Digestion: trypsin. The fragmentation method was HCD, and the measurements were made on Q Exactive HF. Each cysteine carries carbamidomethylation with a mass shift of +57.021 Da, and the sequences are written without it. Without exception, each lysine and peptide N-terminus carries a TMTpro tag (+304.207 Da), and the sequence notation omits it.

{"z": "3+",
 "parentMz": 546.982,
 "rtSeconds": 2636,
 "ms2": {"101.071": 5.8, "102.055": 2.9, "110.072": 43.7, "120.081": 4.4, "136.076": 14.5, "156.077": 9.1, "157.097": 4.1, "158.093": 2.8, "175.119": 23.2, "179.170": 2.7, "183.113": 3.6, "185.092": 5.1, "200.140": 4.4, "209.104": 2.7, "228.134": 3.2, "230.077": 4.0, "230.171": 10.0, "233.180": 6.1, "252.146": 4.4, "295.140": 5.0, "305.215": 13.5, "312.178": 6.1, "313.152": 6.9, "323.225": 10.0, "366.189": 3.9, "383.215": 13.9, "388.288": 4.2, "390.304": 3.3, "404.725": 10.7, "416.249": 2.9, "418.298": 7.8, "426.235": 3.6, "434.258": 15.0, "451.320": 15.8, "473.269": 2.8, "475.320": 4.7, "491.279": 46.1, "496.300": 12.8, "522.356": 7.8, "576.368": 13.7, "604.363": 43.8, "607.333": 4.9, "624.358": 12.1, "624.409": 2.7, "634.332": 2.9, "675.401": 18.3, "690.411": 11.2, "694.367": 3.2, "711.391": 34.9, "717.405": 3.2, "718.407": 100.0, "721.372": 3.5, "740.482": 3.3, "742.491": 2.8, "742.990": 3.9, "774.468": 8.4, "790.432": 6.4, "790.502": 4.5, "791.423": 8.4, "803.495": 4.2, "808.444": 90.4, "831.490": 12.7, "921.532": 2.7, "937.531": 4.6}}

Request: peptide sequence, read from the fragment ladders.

The uncharged mass of the precursor at m/z 546.982 (3+) is 1637.924 Da.

y ions read from the C-terminal end; the starting point is water plus a proton (19.018):
y1 175.119: +156.101 = R
y2 312.178: +137.059 = H
y3 383.215: +71.037 = A
y4 496.300: +113.085 = L/I
y5 624.358: +128.058 = Q
y6 711.391: +87.033 = S
y7 808.444: +97.053 = P
y8 921.532: +113.088 = L/I
Beyond the last y ion, up to the whole peptide (MH+): 717.40 = an open gap

b series, reading in from the N-terminus, initial value a proton (1.007):
b1 434.258: +433.251 = E with the terminal +304.21
b2 491.279: +57.021 = G
b3 604.363: +113.084 = L/I
b4 718.407: +114.044 = N
b5 831.490: +113.083 = L/I

EGLNLPSQLAHR matches; calculated mass 1637.917 Da. The steps do not tell L from I, so the letters chosen there are not shown by the ladders.

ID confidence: 99%
Ions assigned: b4 at 718.407, y7 at 808.444, b2 at 491.279, b3 at 604.363, H immonium at 110.072, y6 at 711.391, y1 at 175.119, b1 at 434.258, y3 at 383.215, a3 at 576.368, cleaved tag at 305.215, y4 at 496.300, b5 at 831.490, y5 at 624.358, a4 at 690.411, y7²⁺ at 404.725, y7-NH3 at 791.423, PSQ internal at 313.152, y7-H2O at 790.432, y2 at 312.178, Q immonium at 101.071, PS internal at 185.092, PSQ-H2O internal at 295.140, y5-NH3 at 607.333, LN-CO internal at 200.140, a5 at 803.495, PS-CO internal at 157.097, y3-NH3 at 366.189, LPSQ internal at 426.235, LN internal at 228.134, y6-NH3 at 694.367, PSQLAH internal at 634.332, E immonium at 102.055, b2-H2O at 473.269, y1-NH3 at 158.093, AH internal at 209.104, y8 at 921.532